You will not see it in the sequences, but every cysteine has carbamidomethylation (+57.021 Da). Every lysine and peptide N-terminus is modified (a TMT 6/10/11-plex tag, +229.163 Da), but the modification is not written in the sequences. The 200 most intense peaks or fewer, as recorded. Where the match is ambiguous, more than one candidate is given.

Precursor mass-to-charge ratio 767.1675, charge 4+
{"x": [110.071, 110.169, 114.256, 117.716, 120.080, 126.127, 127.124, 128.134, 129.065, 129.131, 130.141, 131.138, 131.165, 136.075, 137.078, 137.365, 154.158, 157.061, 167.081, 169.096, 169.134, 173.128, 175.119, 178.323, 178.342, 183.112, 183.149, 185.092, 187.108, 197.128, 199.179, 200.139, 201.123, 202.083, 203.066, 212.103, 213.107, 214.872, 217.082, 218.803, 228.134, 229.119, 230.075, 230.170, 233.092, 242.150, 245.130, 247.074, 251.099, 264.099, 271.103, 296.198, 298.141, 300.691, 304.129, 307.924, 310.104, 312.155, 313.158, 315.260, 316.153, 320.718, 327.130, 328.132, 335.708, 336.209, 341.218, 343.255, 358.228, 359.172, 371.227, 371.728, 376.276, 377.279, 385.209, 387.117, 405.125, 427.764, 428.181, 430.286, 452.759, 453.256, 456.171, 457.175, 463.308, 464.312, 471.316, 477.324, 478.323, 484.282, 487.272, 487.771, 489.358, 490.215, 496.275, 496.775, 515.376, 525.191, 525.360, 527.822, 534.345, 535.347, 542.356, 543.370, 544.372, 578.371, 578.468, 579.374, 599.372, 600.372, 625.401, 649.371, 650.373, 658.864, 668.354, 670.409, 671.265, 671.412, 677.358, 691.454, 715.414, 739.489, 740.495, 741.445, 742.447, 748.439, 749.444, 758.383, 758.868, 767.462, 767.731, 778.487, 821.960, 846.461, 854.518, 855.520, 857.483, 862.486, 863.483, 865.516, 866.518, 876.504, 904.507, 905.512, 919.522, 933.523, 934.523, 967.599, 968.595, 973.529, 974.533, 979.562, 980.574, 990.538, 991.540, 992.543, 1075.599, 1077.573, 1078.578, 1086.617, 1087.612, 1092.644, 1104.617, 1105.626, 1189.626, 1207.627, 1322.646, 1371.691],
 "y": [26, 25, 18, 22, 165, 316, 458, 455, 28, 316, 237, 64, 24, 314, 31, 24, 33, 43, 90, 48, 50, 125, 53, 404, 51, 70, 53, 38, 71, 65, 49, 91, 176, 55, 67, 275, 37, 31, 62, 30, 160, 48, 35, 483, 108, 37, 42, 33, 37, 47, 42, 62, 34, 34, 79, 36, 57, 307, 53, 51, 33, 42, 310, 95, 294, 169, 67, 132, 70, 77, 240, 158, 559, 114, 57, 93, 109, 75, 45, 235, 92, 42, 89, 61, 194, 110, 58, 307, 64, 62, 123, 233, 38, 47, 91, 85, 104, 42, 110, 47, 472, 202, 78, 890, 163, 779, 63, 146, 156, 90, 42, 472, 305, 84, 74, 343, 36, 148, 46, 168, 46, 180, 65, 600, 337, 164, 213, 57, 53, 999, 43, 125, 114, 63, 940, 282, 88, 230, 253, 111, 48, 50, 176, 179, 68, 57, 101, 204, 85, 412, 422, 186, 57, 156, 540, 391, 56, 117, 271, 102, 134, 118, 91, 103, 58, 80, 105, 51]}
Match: ISIPVDISDSDMMLNIINSSITTK [0.99]
Mods: only the fixed ones
Chemical formula: C127[13C]8H231N29[15N]2O44S2
Calculated mass: 3064.6442 Da
Error: -1.1 ppm
Cleavages seen: 14 of 23
Protein's organism: Homo sapiens
Residues the ladder does not order: P4-V5, S8-I16
Labelled peaks: tag reporter (126.127) | tag reporter (127.124) | tag reporter (128.134) | tag reporter (129.131) | tag reporter (130.141) | tag reporter (131.138) | intact tag (230.170) | int PVD (312.155) | int PVD M+1 (313.158) | a1 (315.260) | int LNI (341.218) | b1 (343.255) | int MLN (359.172) | y1 (376.276) | y1 M+1 (377.279) | int SDSD (405.125) | b2 (430.286) | y2 (477.324) | y2 M+1 (478.323) | int MMLN (490.215) | a3 (515.376) | b3-18 (525.360) | b3 (543.370) | b3 M+1 (544.372) | y3 (578.371) | y3 M+1 (579.374) | y4 (691.454) | b5 (739.489) | b5 M+1 (740.495) | y5 (778.487) | b6 (854.518) | b6 M+1 (855.520) | y6 (865.516) | y6 M+1 (866.518) | b7 (967.599) | b7 M+1 (968.595) | y7 (979.562) | y7 M+1 (980.574) | y8 (1092.644)

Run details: Derived from Homo sapiens. Experimental condition: material: cultured cells. The digestion used trypsin. How were the spectra acquired? On Orbitrap Fusion Lumos, using HCD.